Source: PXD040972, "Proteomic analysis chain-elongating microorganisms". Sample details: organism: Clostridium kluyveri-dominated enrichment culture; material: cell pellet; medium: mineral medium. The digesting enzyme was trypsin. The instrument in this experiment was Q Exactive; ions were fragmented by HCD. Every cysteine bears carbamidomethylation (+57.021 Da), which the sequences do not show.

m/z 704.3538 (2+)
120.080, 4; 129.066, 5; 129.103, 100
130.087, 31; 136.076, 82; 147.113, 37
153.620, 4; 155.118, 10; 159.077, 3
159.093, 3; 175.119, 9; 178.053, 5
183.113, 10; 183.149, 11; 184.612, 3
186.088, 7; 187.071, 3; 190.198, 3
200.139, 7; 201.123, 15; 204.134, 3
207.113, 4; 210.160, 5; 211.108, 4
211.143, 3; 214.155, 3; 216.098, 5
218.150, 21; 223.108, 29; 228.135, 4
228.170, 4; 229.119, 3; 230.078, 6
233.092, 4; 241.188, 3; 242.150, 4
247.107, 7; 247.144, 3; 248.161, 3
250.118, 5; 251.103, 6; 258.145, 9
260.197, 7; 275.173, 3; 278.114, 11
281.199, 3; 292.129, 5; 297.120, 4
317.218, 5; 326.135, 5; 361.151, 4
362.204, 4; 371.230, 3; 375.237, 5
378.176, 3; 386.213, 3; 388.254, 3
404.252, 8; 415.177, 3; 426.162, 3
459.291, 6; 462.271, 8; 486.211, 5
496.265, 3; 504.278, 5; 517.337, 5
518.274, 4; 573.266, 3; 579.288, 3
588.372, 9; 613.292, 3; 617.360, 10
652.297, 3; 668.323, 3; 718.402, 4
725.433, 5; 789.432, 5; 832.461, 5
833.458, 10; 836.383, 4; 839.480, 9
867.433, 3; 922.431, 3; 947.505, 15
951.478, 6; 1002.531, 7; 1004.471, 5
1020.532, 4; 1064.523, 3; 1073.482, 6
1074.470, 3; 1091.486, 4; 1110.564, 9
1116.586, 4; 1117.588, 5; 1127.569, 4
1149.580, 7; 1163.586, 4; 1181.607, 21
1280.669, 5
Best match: GAYNYNHALSVAK
Estimated confidence: near certain, 99%
Mods: none; Calculated monoisotopic mass: 1406.6943 Da; Residues whose order the peaks leave open: G1-A2
Fragment matches: b2 at 129.066; y1-H2O at 129.103; y1-NH3 at 130.087; imm. Y at 136.076; y1 at 147.113; y2-H2O at 200.139; y2-NH3 at 201.123; y2 at 218.150; int. SVA at 258.145; b3 at 292.129; y3 at 317.218; int. ALSV at 371.230; y4 at 404.252; int. YNHA at 486.211; y5 at 517.337; y6 at 588.372; y7 at 725.433; y8 at 839.480; y9 at 1002.531; b9 at 1004.471; b10-H2O at 1073.482; b10-NH3 at 1074.470; b10 at 1091.486; y10 at 1116.586; y10 isotope at 1117.588